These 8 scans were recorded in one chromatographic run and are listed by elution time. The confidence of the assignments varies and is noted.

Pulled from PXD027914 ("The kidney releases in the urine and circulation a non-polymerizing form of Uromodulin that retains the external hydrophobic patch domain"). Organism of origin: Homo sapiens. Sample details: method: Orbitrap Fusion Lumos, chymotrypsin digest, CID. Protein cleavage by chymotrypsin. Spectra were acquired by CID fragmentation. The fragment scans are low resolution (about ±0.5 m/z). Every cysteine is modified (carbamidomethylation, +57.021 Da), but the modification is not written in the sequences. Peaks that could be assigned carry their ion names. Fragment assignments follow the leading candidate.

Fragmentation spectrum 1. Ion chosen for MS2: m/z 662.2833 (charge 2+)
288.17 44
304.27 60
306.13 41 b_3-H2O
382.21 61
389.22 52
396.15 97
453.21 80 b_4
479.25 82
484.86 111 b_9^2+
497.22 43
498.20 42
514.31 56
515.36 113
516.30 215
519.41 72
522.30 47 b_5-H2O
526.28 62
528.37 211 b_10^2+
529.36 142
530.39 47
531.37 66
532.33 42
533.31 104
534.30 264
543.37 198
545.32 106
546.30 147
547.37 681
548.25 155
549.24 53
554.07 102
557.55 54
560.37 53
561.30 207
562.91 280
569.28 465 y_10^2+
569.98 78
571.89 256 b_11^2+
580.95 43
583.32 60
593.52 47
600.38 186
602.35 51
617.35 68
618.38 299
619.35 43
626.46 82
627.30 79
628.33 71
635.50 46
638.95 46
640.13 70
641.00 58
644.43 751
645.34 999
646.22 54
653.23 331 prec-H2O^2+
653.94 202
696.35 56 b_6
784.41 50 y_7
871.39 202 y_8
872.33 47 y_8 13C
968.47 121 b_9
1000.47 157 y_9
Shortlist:
- GQ[Deamidated]HESRSGQSSY (98%)
Modifications: deamidation on Q2
Monoisotopic mass: 1322.5487 Da
Backbone bonds with an ion: 8 of 11
Protein's organism: Homo sapiens
Precursor neutral mass: 1322.552 Da
Residues the ladder does not order: G1-Q2, S7-Q9

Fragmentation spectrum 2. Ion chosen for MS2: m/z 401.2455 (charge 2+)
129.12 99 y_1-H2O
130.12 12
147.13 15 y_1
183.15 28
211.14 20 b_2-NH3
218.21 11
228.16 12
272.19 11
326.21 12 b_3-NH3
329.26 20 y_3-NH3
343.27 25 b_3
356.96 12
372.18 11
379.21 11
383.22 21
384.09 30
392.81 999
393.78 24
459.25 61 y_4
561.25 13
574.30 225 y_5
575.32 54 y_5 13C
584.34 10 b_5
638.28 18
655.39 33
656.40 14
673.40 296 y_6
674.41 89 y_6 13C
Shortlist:
- KVDLQAK (90%)
Modifications: none
Monoisotopic mass: 800.4756 Da
Backbone bonds with an ion: 5 of 6
Precursor neutral mass: 800.476 Da
Residues the ladder does not order: L4-Q5

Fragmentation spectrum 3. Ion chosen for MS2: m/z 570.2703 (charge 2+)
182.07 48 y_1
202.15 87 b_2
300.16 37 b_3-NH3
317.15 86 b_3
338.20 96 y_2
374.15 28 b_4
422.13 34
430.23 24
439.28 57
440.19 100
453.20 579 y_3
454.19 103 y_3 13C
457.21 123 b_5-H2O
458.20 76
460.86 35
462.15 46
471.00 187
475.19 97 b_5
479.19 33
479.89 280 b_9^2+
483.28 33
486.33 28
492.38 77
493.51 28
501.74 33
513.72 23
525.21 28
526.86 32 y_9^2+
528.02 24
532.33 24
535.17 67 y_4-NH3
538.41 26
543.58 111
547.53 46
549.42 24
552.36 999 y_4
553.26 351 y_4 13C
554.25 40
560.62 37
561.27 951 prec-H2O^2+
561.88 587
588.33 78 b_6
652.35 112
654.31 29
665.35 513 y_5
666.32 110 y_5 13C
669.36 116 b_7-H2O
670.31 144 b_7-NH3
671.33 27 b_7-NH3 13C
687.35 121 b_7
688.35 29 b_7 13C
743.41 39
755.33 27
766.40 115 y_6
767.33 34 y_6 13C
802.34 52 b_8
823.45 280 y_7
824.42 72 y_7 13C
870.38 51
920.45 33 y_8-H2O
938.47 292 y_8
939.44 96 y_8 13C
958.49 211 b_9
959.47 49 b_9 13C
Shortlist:
- SNN[Deamidated]GTLVDRY (99%)
Modifications: deamidation on N3
Monoisotopic mass: 1138.5255 Da
Backbone bonds with an ion: 9 of 9
Protein's organism: Homo sapiens
Precursor neutral mass: 1138.526 Da
Residues the ladder does not order: none

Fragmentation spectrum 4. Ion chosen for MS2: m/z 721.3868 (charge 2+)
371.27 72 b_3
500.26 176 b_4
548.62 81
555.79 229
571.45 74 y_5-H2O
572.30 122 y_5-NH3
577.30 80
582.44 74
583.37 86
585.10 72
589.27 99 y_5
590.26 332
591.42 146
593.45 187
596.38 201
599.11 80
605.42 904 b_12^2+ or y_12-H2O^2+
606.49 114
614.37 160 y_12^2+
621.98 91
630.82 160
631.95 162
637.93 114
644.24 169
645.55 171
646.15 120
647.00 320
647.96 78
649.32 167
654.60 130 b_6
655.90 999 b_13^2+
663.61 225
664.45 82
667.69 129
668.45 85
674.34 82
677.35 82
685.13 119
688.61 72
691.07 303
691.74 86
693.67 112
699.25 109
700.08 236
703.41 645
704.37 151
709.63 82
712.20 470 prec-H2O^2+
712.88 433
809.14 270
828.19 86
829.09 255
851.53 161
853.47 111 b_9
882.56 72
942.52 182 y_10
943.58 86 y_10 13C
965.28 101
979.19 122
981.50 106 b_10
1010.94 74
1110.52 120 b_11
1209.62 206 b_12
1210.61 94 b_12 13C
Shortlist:
- TLREPGAGAQEVTL (99%)
Modifications: none
Monoisotopic mass: 1440.7573 Da
Backbone bonds with an ion: 9 of 13
Protein's organism: Homo sapiens
Precursor neutral mass: 1440.759 Da
Termini: one end was not made by the enzyme
Residues the ladder does not order: T1-L2, P5-G6, A7-A9

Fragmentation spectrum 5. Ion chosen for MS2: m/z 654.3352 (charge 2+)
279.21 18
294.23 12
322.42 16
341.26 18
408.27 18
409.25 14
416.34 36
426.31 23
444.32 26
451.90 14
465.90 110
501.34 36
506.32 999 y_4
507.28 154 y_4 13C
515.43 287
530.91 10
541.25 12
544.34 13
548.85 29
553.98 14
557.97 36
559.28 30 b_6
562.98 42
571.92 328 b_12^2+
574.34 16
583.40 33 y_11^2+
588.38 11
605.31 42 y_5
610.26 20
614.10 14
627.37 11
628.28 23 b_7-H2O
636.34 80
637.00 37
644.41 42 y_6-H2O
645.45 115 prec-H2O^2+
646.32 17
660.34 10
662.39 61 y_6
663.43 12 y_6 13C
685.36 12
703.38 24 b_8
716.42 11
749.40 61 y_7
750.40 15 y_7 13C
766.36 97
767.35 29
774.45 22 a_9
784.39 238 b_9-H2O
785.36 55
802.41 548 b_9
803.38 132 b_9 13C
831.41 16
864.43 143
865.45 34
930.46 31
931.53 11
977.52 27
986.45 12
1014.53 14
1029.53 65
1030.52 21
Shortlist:
- AASSLQ[Deamidated]SGVPSRF (95%)
Modifications: deamidation on Q6
Monoisotopic mass: 1306.6517 Da
Backbone bonds with an ion: 6 of 12
Precursor neutral mass: 1306.656 Da
Residues the ladder does not order: S3-Q6, P10-R12

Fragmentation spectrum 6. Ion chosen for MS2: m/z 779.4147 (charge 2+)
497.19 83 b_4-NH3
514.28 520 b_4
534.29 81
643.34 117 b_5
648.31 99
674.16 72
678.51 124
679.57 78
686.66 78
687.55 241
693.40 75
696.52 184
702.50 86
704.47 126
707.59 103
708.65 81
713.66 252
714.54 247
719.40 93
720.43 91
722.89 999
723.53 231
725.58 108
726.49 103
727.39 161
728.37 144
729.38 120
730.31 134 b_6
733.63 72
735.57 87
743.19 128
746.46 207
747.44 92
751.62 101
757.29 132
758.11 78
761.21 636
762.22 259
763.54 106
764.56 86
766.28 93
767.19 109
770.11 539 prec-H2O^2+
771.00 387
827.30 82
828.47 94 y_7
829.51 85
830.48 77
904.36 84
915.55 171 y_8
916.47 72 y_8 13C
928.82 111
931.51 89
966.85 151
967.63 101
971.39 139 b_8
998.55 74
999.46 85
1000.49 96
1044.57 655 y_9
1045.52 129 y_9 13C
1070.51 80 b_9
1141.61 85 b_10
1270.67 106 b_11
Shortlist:
- RELDESLQVAERL (99%)
Modifications: none
Monoisotopic mass: 1556.8158 Da
Backbone bonds with an ion: 7 of 12
Protein's organism: Homo sapiens
Precursor neutral mass: 1556.815 Da
Termini: one end was not made by the enzyme
Residues the ladder does not order: R1-D4, L7-Q8, R12-L13

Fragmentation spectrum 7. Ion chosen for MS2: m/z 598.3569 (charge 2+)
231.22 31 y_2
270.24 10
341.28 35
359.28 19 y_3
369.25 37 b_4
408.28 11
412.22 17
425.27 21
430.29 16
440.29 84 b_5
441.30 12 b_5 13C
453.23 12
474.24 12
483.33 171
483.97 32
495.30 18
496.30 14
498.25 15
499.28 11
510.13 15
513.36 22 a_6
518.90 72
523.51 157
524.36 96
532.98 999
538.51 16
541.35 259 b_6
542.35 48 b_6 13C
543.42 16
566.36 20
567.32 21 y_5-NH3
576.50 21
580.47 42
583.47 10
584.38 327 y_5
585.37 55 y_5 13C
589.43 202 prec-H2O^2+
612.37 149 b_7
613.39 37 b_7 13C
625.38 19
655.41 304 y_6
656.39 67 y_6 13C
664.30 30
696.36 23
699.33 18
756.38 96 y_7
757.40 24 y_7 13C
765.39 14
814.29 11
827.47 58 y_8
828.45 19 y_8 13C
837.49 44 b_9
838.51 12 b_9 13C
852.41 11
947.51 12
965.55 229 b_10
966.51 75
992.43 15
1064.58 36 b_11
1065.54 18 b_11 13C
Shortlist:
- VLGVATAPQQVL (99%)
Modifications: none
Monoisotopic mass: 1194.6972 Da
Backbone bonds with an ion: 7 of 11
Protein's organism: Homo sapiens
Precursor neutral mass: 1194.699 Da
Termini: one end was not made by the enzyme
Residues the ladder does not order: V1-V4, P8-Q9

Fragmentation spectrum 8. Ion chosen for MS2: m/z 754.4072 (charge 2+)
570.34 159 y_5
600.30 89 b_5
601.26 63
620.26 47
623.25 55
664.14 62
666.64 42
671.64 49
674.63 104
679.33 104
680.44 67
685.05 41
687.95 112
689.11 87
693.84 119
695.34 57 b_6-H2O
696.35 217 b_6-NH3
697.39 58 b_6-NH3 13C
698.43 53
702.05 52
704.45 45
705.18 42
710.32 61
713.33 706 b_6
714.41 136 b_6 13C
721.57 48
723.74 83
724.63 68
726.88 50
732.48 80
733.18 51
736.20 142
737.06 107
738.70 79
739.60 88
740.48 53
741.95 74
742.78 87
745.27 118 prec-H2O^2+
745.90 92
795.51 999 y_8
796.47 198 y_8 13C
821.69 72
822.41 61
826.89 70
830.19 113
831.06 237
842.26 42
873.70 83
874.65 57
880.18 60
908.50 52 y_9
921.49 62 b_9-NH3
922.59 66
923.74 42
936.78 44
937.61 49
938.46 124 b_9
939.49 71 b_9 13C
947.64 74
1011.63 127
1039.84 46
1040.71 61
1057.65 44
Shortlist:
- IEENNLPGAPILN[Deamidated]L (80%)
Precursor neutral mass: 1506.800 Da